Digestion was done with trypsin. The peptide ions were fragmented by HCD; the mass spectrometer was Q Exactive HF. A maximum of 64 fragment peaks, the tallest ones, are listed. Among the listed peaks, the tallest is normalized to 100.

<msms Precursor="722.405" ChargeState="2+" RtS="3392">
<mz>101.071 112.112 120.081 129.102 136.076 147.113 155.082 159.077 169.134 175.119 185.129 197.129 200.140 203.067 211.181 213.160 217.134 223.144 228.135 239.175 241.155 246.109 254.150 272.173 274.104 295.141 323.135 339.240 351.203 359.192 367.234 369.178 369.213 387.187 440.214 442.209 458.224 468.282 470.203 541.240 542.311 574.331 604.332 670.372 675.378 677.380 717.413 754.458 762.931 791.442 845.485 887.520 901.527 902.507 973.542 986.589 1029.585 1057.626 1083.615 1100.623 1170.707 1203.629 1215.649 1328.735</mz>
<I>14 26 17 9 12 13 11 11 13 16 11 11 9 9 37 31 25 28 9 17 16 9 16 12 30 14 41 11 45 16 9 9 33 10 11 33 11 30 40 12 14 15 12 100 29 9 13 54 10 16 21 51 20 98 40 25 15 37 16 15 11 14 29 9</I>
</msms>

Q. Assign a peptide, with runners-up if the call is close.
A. SN(deam)AIAVGIITNLEK
Certainty: 98%
Alternatives: none close

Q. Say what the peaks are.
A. y1-H2O 129.10 | y1 147.11 | b2 203.07 | AVG internal 228.14 | a3 246.11 | b3 274.10 | a4 359.19 | b4-H2O 369.18 | b4 387.19 | b5-H2O 440.21 | b5 458.22 | y5 604.33 | y13-NH3++ 670.37 | y6 717.41 | y8 887.52 | y9 986.59 | y10 1057.63 | y11 1170.71

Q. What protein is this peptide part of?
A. Slr1617 protein (slr1617, P72895), residues 71 to 84.